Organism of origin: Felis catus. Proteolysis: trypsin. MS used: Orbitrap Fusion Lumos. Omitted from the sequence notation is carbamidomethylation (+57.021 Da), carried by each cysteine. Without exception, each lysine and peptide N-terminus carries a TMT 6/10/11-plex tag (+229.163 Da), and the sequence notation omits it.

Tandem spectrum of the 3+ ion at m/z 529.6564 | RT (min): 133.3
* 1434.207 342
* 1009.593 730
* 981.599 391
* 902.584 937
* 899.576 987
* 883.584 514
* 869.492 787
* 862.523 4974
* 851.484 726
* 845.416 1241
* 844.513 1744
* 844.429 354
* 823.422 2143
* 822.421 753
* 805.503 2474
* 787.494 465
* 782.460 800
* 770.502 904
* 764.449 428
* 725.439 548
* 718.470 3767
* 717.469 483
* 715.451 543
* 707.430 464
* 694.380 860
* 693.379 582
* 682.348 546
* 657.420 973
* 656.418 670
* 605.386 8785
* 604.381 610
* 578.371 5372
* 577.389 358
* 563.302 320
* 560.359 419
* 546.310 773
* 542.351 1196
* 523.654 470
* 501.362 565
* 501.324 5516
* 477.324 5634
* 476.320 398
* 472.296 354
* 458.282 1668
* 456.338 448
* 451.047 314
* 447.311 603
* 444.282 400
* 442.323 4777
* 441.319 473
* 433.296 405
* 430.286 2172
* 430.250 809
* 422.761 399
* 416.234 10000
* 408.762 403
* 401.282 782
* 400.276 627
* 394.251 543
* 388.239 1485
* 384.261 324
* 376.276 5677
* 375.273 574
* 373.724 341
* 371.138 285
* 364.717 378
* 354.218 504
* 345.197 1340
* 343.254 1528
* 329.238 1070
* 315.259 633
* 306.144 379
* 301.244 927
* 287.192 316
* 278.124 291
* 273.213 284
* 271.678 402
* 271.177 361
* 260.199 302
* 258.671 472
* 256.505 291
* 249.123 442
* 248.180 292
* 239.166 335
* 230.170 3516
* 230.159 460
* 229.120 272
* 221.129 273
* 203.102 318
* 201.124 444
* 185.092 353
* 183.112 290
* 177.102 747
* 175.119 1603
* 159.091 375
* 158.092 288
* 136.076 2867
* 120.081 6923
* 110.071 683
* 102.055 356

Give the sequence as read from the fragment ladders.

For the precursor at m/z 529.6564 in charge state 3+, the neutral mass is 1585.947 Da.

Here is the y series, read from the C-terminus and starting from water plus a proton (19.018):
y1 376.276: +357.258 = K(+229.16)
y2 477.324: +101.048 = T
y3 578.371: +101.047 = T
y4 725.439: +147.068 = F
y5 782.460: +57.021 = G
y6 869.492: +87.032 = S
Final y -> MH+: 717.46 = a gap that could be K(+229.16) + M, after taking off the terminal +229.16

Reading from the N-terminal end, the b series starts at a proton (1.007):
b1 329.238: +328.231 = V with the terminal +229.16
b2 442.323: +113.085 = L/I
b3 605.386: +163.063 = Y
b4 718.470: +113.084 = L/I
b5 805.503: +87.033 = S
b6 862.523: +57.020 = G
b7 1009.593: +147.070 = F
Delta (MH+ - H2O - last b): 559.35 = a stretch that the mass alone does not identify

The matched peptide reads VLYLSGFTTK and has a calculated mass of 1585.949 Da. Note that the steps do not separate L from I.

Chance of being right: 0.99
Fragment ions: 376.276 (y1); 477.324 (y2); 239.166 (y2^2); 578.371 (y3); 725.439 (y4); 782.460 (y5); 869.492 (y6); 329.238 (b1); 442.323 (b2); 605.386 (b3); 718.470 (b4); 805.503 (b5); 862.523 (b6); 1009.593 (b7); 230.159 (y2-H2O^2); 560.359 (y3-H2O); 707.430 (y4-H2O); 354.218 (y4-H2O^2); 764.449 (y5-H2O); 851.484 (y6-H2O); 787.494 (b5-H2O); 844.513 (b6-H2O); 301.244 (a1); 577.389 (a3); 981.599 (a7); 523.654 (parent-H2O^3); 183.112 (internal LS-H2O); 185.092 (internal TT-H2O); 201.124 (internal LS); 203.102 (internal TT); 221.129 (internal FT-CO); 249.123 (internal FT); 306.144 (internal GFT); 120.081 (immonium F); 136.076 (immonium Y); 230.170 (tag ion)